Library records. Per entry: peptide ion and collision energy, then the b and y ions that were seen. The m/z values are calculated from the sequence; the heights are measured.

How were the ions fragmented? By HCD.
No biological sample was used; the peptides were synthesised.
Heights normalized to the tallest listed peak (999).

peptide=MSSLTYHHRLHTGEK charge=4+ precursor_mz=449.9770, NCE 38
147.113	678	y(1)
219.080	135	b(2)
276.155	117	y(2)
286.145	38	y(5)²⁺
326.514	32	y(8)³⁺
333.177	461	y(3)
372.200	165	y(9)³⁺
420.738	103	y(7)²⁺
426.555	43	y(10)³⁺
434.225	724	y(4)
460.237	100	y(11)³⁺
489.267	679	y(8)²⁺
497.932	61	y(12)³⁺
520.244	39	b(5)
526.943	39	y(13)³⁺
557.267	91	b(9)²⁺
557.797	999	y(9)²⁺
571.283	277	y(5)
639.329	445	y(10)²⁺
682.338	128	b(11)²⁺
684.367	199	y(6)
689.852	935	y(11)²⁺
746.394	256	y(12)²⁺
789.910	116	y(13)²⁺
840.469	337	y(7)
977.528	850	y(8)
1114.586	201	y(9)

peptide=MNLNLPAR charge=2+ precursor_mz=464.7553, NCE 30
175.119	241	y(1)
246.091	845	b(2)
246.156	52	y(2)
342.214	12	y(6)²⁺
343.209	990	y(3)
359.175	119	b(3)
399.235	10	y(7)²⁺
456.293	495	y(4)
473.218	37	b(4)
570.336	999	y(5)
586.302	24	b(5)
683.420	968	y(6)
797.463	578	y(7)

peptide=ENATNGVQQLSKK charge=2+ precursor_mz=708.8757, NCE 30
147.113	343	y(1)
244.093	424	b(2)
275.208	205	y(2)
315.130	375	b(3)
362.240	514	y(3)
416.178	87	b(4)
475.324	260	y(4)
501.291	90	y(9)²⁺
551.814	233	y(10)²⁺
587.333	661	y(11)²⁺
603.382	267	y(5)
644.354	308	y(12)²⁺
731.441	707	y(6)
830.509	84	y(7)
887.531	748	y(8)
1001.574	999	y(9)
1102.621	728	y(10)
1173.659	426	y(11)

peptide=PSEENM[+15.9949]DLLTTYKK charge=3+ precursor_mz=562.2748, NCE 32
147.113	603	y(1)
185.092	260	b(2)
275.208	315	y(2)
320.687	130	y(5)²⁺
377.229	140	y(6)²⁺
438.271	183	y(3)
443.177	156	b(4)
539.319	385	y(4)
557.220	370	b(5)
640.366	999	y(5)
686.345	157	y(11)²⁺
753.451	800	y(6)
794.382	236	y(13)²⁺
819.283	814	b(7)
866.535	153	y(7)
932.367	246	b(8)
981.562	166	y(8)

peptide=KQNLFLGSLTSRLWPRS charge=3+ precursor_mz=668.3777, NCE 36
106.050	172	y(1)
257.161	141	b(2)
262.151	22	y(2)
359.204	157	y(3)
371.204	57	b(3)
451.254	22	y(7)²⁺
484.288	53	b(4)
501.778	19	y(8)²⁺
545.283	61	y(4)
558.320	23	y(9)²⁺
601.836	38	y(10)²⁺
630.346	394	y(11)²⁺
631.356	154	b(5)
658.367	77	y(5)
673.383	41	b(12)²⁺
686.888	528	y(12)²⁺
744.440	54	b(6)
760.423	873	y(13)²⁺
816.965	370	y(14)²⁺
873.986	999	y(15)²⁺
938.015	681	y(16)²⁺

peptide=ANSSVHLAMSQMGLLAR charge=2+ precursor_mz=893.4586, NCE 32
175.119	85	y(1)
186.087	64	b(2)
246.156	25	y(2)
273.119	36	b(3)
359.240	36	y(3)
360.151	35	b(4)
459.220	16	b(5)
529.346	55	y(5)
596.279	287	b(6)
657.800	13	b(13)²⁺
660.386	57	y(6)
664.352	320	y(12)²⁺
709.363	194	b(7)
713.887	30	y(13)²⁺
757.403	25	y(14)²⁺
780.400	113	b(8)
788.445	65	y(7)
800.919	63	y(15)²⁺
857.940	21	y(16)²⁺
875.477	240	y(8)
911.440	37	b(9)
1006.517	358	y(9)
1077.554	999	y(10)
1126.531	12	b(11)
1190.638	618	y(11)
1314.593	24	b(13)
1327.697	506	y(12)
1426.766	74	y(13)
1427.677	21	b(14)
1513.798	15	y(14)
1540.761	14	b(15)
1600.830	19	y(15)

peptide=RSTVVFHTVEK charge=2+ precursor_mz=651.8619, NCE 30
147.113	240	y(1)
276.155	284	y(2)
375.224	226	y(3)
414.230	441	b(7)²⁺
464.754	857	b(8)²⁺
476.271	319	y(4)
514.288	230	b(9)²⁺
543.325	257	b(5)
578.809	999	b(10)²⁺
613.330	71	y(5)
690.393	366	b(6)
760.399	70	y(6)
827.452	451	b(7)
928.500	255	b(8)
1027.568	274	b(9)
1156.611	79	b(10)